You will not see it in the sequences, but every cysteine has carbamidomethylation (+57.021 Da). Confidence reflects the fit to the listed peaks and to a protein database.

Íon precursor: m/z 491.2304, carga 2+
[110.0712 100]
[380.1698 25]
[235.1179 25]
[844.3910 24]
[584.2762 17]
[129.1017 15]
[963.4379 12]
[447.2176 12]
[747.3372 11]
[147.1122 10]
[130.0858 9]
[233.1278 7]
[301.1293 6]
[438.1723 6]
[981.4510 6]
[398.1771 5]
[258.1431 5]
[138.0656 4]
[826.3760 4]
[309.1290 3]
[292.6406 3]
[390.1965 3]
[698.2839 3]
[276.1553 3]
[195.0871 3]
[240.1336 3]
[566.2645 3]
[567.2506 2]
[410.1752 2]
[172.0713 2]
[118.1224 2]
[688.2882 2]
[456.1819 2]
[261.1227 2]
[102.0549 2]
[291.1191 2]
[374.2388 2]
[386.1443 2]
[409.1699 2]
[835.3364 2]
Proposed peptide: HPYHGNEK - high, 99%
Molecular formula: C43H60N14O13; Monoisotopic mass: 980.4464 Da; Explained intensity: 91%; Cleavages seen: 7 of 7
Fragment ions: 110.07 = Imm-H | 380.17 = b3-H2O | 235.12 = b2 | 844.39 = y7 | 584.28 = y5 | 129.10 = y1-H2O | 447.22 = y4 | 747.34 = y6 | 147.11 = y1 | 130.09 = y1-NH3 | 233.13 = internal PY-CO | 301.13 = internal YH | 438.17 = internal HGNE | 981.45 = precursor | 398.18 = b3 | 258.14 = y2-H2O | 826.38 = y7-H2O | 309.13 = internal HGN | 292.64 = y5++ | 390.20 = y3 | 698.28 = internal PYHGNE | 276.16 = y2 | 195.09 = internal HG | 566.26 = y5-H2O | 567.25 = y5-NH3 | 172.07 = internal GN | 688.29 = b6-H2O | 261.12 = internal PY | 102.05 = Imm-E | 409.17 = b7-H2O++ | 835.34 = b7

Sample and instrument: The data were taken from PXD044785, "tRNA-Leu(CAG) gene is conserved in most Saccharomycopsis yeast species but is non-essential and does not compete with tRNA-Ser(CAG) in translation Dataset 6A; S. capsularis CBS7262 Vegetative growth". Species of origin: Saccharomycopsis capsularis. Proteins were proteolysed with trypsin. Spectrometer: Q Exactive. Processing: isotope clusters collapsed and converted to charge 1; other peaks left as measured.